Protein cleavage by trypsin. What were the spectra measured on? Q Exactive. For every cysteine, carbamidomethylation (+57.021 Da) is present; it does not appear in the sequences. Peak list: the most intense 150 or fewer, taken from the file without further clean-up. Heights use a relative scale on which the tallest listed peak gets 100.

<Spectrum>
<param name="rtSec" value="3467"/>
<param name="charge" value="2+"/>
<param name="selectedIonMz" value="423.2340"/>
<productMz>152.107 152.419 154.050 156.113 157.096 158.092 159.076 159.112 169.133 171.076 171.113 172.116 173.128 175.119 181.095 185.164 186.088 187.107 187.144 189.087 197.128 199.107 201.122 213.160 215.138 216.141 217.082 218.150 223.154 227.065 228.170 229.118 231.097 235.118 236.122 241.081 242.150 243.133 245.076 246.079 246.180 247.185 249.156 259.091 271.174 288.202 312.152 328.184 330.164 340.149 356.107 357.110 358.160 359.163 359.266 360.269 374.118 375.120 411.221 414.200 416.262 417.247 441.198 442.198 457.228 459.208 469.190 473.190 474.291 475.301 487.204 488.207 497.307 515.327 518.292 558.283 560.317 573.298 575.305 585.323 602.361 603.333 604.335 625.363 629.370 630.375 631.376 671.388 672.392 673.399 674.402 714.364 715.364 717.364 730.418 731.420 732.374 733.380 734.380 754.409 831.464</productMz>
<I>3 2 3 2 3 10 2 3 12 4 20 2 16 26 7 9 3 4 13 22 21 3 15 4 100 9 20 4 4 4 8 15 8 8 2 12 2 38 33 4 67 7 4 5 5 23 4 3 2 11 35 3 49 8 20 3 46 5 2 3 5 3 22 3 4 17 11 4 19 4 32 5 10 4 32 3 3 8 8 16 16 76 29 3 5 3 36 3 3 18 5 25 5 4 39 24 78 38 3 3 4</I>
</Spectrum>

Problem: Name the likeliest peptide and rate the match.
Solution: LEEDIVK
Assignment confidence: confident, 99%

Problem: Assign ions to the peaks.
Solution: 215.138 is a2, 216.141 is a2 iso1, 228.170 is y2-H2O, 243.133 is b2, 246.180 is y2, 247.185 is y2 iso1, 328.184 is internal DIV, 340.149 is internal EDI-H2O, 356.107 is internal EED-H2O, 357.110 is internal EED-H2O iso1, 358.160 is internal EDI, 359.163 is internal EDI iso1, 359.266 is y3, 360.269 is y3 iso1, 374.118 is internal EED, 375.120 is internal EED iso1, 457.228 is internal EDIV, 459.208 is a4, 469.190 is b4-H2O, 474.291 is y4, 487.204 is b4, 488.207 is b4 iso1, 585.323 is y5-H2O, 603.333 is y5, 604.335 is y5 iso1, 714.364 is y6-H2O, 715.364 is y6-H2O iso1, 732.374 is y6, 733.380 is y6 iso1, 734.380 is y6 iso2
Probably mixed in: SEITELR (2+), giving 175.119 is y1, 217.082 is b2, 288.202 is y2, 330.164 is b3, 417.247 is y3, 518.292 is y4, 631.376 is y5